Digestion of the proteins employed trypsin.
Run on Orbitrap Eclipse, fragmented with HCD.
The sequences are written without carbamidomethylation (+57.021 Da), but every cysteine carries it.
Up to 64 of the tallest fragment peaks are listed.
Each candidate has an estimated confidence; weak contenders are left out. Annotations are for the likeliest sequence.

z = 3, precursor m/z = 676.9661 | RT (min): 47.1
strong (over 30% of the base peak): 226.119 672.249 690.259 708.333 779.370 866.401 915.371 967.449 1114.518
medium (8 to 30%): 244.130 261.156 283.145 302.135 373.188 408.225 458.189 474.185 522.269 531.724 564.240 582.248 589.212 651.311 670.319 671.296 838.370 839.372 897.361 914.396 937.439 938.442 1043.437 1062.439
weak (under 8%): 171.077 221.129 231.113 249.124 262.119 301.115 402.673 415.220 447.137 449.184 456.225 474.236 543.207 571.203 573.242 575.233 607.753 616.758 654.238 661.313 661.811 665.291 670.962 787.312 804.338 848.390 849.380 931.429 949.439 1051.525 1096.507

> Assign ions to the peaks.
- 261.156: y2 +NK
- 408.225: y3 +F
- 522.269: y4 +N
- 651.311: y5 +E
- 708.333: y6 +G
- 779.370: y7 +A
- 866.401: y8 +S
- 967.449: y9 +T
- 1114.518: y10 +F
- 670.319: y12++ +PQ
- 244.130: b2 +DK
- 474.185: b4 +DD
- 589.212: b5 +D
- 690.259: b6 +T
- 787.312: b7 +P
- 915.371: b8 +Q
- 458.189: b8++
- 1062.439: b9 +F
- 531.724: b9++
- 582.248: b10++ +T
- 848.390: y8-H2O
- 849.380: y8-NH3
- 949.439: y9-H2O
- 1096.507: y10-H2O
- 661.313: y12-H2O++
- 661.811: y12-NH3++
- 226.119: b2-H2O
- 171.077: b3-H2O++
- 571.203: b5-H2O
- 672.249: b6-H2O
- 897.361: b8-H2O
- 449.184: b8-H2O++
- 573.242: b10-H2O++
- 616.758: b11-H2O++
- 670.962: parent-H2O+++
- 671.296: parent-NH3+++
- 221.129: int(FT-CO)
- 231.113: int(FT-H2O)
- 249.124: int(FT)
- 262.119: int(NF)
- 301.115: int(GEN)
- 373.188: int(PQF)
- 447.137: int(DDDT)
- 474.236: int(TPQF)

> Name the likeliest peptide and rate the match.
- DKDDDTPQFTSAGENFNK	99%
Another precursor seems to contribute: SDVLVEYQGEGR [z=2] - b3 302.135, b4 415.220, y7 838.370, y8 937.439